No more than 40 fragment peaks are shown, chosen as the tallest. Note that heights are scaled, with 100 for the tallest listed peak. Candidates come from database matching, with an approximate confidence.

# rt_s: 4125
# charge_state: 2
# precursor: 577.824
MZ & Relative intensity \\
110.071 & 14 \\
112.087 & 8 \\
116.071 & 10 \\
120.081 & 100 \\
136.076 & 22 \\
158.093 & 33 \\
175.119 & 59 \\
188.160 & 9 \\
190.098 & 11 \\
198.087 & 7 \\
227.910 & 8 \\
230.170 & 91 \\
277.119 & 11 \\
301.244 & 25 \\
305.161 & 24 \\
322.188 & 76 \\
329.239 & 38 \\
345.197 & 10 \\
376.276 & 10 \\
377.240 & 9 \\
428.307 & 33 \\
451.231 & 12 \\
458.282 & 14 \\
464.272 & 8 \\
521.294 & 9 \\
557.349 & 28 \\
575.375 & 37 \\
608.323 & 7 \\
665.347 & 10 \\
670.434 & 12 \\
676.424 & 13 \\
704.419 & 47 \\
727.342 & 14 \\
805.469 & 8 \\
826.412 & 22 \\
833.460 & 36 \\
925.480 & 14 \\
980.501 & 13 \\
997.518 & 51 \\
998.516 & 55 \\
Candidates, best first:
  [TMT6plex]-VVFQ[Deamidated]EFR	99%
Elemental formula: C52[13C]4H84N11[15N]O14 | Matched intensity: 68% | Backbone bonds with an ion: 6 of 6 | Protein match: Myosin-9 (MYH9, P35579) | Position in protein: 712-718
Fragment annotation: imm R-NH3 at 112.087; imm F at 120.081; y1-NH3 at 158.093; y1 at 175.119; cleaved tag at 230.170; internal FQ[Deamidated] at 277.119; a1 at 301.244; y2-NH3 at 305.161; y2 at 322.188; b1 at 329.239; b2 at 428.307; y3 at 451.231; b3 at 575.375; a4 at 676.424; b4 at 704.419; y5 at 727.342; a5 at 805.469; y6 at 826.412; b5 at 833.460

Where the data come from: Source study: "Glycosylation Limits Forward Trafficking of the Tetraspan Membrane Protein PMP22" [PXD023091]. Derived from Homo sapiens. Experimental condition: strain: HEK293; material: cell lysate; treatment: anti-myc co-immunoprecipitation (PMP22 bait); extract: anti-myc immunoprecipitate; method: TMT 6-plex, MudPIT LC-MS/MS. Protein digestion was performed with trypsin. Fragmentation | HCD.